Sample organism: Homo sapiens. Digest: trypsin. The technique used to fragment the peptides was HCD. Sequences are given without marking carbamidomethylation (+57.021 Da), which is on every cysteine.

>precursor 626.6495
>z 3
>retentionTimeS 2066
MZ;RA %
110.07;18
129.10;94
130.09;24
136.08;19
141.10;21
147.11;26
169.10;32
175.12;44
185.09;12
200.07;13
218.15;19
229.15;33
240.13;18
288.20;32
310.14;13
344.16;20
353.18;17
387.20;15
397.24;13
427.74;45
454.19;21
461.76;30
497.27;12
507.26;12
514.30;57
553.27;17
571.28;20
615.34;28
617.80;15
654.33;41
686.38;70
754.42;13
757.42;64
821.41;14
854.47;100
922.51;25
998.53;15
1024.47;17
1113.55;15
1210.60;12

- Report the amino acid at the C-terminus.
  Arginine (R)

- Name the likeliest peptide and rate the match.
  GNKSPSPPDGSPAATPEIR
Confidence: 0.99

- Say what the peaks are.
  internal-PA-CO: 141.10
internal-PA: 169.10
y1: 175.12
internal-SP: 185.09
internal-PAA: 240.13
y2: 288.20
internal-PPD: 310.14
b4: 387.20
y8 2+: 427.74
internal-PPDGS: 454.19
y4-NH3: 497.27
y4: 514.30
b6-H2O: 553.27
b6: 571.28
y5: 615.34
y13 2+: 654.33
y6: 686.38
y7: 757.42
y8: 854.47
y10: 998.53
b11: 1024.47
y11: 1113.55
y12: 1210.60

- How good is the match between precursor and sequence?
  The calculated m/z comes out at 626.6499, for an error of -0.7 ppm.

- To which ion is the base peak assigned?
  You are looking at y8 at m/z 854.47, which corresponds to the last 8 residues (PAATPEIR), charge 1+.